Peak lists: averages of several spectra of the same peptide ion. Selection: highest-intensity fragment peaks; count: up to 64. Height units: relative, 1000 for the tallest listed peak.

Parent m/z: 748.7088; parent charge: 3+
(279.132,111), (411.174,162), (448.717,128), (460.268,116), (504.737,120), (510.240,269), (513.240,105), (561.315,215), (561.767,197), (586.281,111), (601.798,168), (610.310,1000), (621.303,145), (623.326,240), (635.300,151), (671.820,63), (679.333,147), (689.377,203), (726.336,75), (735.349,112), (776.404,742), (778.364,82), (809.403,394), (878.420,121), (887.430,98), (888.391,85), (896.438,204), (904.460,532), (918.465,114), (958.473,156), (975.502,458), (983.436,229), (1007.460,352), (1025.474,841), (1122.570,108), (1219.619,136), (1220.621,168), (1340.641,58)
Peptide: C(+57.02)IHVLWSEPFAQSQTAEIK
Reliability: very strong
Formula: C101H154N26O30S
Theoretical neutral mass: 2243.1045 Da
Cleavages seen: 13 of 18
Identified fragments: 460.268 [y4] | 561.315 [y5] | 689.377 [y6] | 776.404 [y7] | 904.460 [y8] | 975.502 [y9] | 1219.619 [y11] | 610.310 [y11 2+] | 411.174 [b3] | 510.240 [b4] | 623.326 [b5] | 809.403 [b6] | 896.438 [b7] | 448.717 [b7 2+] | 1025.474 [b8] | 513.240 [b8 2+] | 561.767 [b9 2+] | 635.300 [b10 2+] | 1340.641 [b11] | 778.364 [b13 2+] | 887.430 [y8-NH3] | 958.473 [y9-NH3] | 601.798 [y11-NH3 2+] | 878.420 [b7-H2O] | 1007.460 [b8-H2O] | 726.336 [b12-NH3 2+] | 1220.621 [y11 13C]

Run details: The specimen is from Zea mays. The fragments were produced by CID.